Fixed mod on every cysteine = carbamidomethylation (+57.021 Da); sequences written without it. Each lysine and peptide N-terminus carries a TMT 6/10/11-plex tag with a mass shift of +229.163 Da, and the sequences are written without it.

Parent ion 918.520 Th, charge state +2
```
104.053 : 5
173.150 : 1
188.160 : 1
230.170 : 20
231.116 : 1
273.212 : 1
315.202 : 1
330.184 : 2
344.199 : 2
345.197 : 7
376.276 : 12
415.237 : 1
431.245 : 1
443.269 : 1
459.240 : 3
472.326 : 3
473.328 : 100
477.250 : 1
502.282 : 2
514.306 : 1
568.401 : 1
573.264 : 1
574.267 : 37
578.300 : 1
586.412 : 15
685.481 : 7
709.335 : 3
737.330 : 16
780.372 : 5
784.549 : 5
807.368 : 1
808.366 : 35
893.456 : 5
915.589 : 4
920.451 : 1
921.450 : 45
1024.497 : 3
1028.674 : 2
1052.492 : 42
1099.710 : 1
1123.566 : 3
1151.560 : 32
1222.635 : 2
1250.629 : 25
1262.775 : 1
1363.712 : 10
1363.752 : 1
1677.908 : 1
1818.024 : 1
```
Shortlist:
* DNDYALMVVIPK (high, 99%)
Chemical formula: C78[13C]8H140N16[15N]2O23S | Matched intensity: 96% | Bonds covered: 11 of 11
Labelled peaks: 104.053 -> imm(M), 230.170 -> intact tag, 231.116 -> int(MV), 330.184 -> int(MVV), 344.199 -> int(LMV), 345.197 -> b1, 376.276 -> y1, 415.237 -> int(ALMV), 431.245 -> a2, 443.269 -> int(LMVV), 459.240 -> b2, 473.328 -> y2, 568.401 -> y3-H2O, 574.267 -> b3, 586.412 -> y3, 685.481 -> y4, 709.335 -> a4, 737.330 -> b4, 780.372 -> a5, 784.549 -> y5, 808.366 -> b5, 893.456 -> a6, 915.589 -> y6, 921.450 -> b6, 1024.497 -> a7, 1028.674 -> y7, 1052.492 -> b7, 1099.710 -> y8, 1123.566 -> a8, 1151.560 -> b8, 1222.635 -> a9, 1250.629 -> b9, 1262.775 -> y9, 1363.712 -> b10

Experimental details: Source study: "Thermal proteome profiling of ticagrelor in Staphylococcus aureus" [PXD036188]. The sample is from Staphylococcus aureus. The sample: tmt mix: ticagrelor doses and temperatures (2D thermal proteome profiling). Protein cleavage by trypsin. MS instrument: Q Exactive.